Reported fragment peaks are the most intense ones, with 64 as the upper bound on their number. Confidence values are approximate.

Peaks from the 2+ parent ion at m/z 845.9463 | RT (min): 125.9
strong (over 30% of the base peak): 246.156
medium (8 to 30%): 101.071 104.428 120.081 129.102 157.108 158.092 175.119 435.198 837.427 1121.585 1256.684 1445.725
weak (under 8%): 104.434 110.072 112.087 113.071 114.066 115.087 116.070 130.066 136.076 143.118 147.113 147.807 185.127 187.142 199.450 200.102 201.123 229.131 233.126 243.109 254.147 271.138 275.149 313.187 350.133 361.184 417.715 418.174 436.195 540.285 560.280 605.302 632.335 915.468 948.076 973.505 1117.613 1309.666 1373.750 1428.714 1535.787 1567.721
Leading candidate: RYDAVINQVGITDAR, probability 99%
Monoisotopic mass: 1689.8798 Da; Explained intensity: 64%; Bonds covered: 7 of 14; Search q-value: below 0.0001; From protein: ABC transporter, phosphonate, periplasmic substrate-binding protein (L490_2302, A0ABR4REC7); Protein positions: 94-108; Taxon: Bordetella bronchiseptica; Neutral mass: 1689.878 Da; Stretches of unproven order: R1-D3, A4-V5, N7-V9, G10-T12
Peak labels: Imm-Q 101.07, Imm-R-NH3 112.09, Imm-Y 136.08, y1-H2O 157.11, y1-NH3 158.09, y1 175.12, y2-NH3 229.13, internal-NQ 243.11, y2 246.16, internal-YDA 350.13, y3 361.18, b3-NH3 418.17, b3 435.20, b5 605.30, y6 632.34, parent-NH3++ 837.43, y9 973.51, y12 1256.68, b13-NH3 1428.71, b13 1445.73

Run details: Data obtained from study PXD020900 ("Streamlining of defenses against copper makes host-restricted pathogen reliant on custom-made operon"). The sample was obtained from Bordetella bronchiseptica. The sample: material: cells; medium: Stainer-Scholte medium. Digestion protease: trypsin. The data come from Q Exactive.